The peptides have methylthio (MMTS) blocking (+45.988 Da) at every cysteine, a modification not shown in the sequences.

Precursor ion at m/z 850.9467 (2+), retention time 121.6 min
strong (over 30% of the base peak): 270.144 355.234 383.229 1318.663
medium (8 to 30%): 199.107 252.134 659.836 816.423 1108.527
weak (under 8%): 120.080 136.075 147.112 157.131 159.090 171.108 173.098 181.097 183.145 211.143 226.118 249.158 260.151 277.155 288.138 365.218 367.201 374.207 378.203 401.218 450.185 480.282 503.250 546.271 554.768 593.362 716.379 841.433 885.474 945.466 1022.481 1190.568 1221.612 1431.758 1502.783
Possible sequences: {"PTAIPIYEPLRPGCK": "confident"}
Error: -0.1 ppm
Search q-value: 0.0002
Protein's organism: Heligmosomoides polygyrus
Termini: one end was not made by the enzyme
Order not fixed by the main ion series: P1-T2, P9-R11, P12-C14
What each peak is: {"y11": 1318.663, "b3": 270.144, "a4": 355.234, "b4": 383.229, "b3-H2O": 252.134, "y11++": 659.836, "y7": 816.423, "b2": 199.107, "y9": 1108.527, "internal IY-CO": 249.158, "y8": 945.466, "b2-H2O": 181.097, "internal IY": 277.155, "b5": 480.282, "y12++": 716.379, "y10": 1221.612, "internal IP": 211.143, "imm. Y": 136.075, "y4": 450.185, "internal PIYE": 503.250, "y13": 1502.783, "y12": 1431.758, "b6": 593.362, "b4-H2O": 365.218, "y1": 147.112, "b8": 885.474, "internal PIY": 374.207, "y9++": 554.768}

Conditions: Taxonomy: Heligmosomoides polygyrus bakeri. L4 larvae collected 6 days post infection, cultured in vitro by sex; excretory-secretory proteins trypsin digested; LC-MS/MS on LTQ Orbitrap Elite (HCD); Mascot search against NCBInr Nematoda. Protein cleavage by trypsin. The peptides were measured on LTQ Orbitrap Elite.